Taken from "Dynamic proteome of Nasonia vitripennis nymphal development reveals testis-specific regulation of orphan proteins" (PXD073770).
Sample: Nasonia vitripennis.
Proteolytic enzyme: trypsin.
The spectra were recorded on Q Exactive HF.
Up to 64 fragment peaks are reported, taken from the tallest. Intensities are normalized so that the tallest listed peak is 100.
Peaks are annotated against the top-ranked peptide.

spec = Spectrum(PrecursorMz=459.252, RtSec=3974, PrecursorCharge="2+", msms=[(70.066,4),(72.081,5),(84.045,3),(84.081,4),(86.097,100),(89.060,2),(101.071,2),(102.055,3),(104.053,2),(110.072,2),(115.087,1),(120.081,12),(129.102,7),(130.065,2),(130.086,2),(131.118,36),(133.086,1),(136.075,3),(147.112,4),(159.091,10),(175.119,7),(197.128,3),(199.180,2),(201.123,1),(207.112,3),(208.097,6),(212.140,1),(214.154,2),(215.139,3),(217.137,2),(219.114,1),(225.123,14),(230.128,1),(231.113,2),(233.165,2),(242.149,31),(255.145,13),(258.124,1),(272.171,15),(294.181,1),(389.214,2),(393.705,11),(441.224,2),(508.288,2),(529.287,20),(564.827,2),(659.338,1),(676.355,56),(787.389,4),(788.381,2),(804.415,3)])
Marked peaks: 175.119 [y1 +R], 272.171 [y2 +P], 529.287 [y4 +AW], 676.355 [y5 +F], 804.415 [y6 +Q], 242.149 [b2 +LQ], 389.214 [b3 +F], 255.145 [y2-NH3], 441.224 [y3-NH3], 787.389 [y6-NH3], 225.123 [b2-NH3], 214.154 [a2], 219.114 [int FA], 230.128 [int AW-CO], 258.124 [int AW], 70.066 [immonium P], 84.045 [immonium Q-NH3], 86.097 [immonium L/I], 101.071 [immonium Q], 120.081 [immonium F], 159.091 [immonium W]
Candidate sequences:
#1 LQFAWPR: 99%
Mods: none
Formula: C45H64N12O9
Explained intensity: 72%
Cleavages seen: 5 of 6
Residues the ladder does not order: A4-W5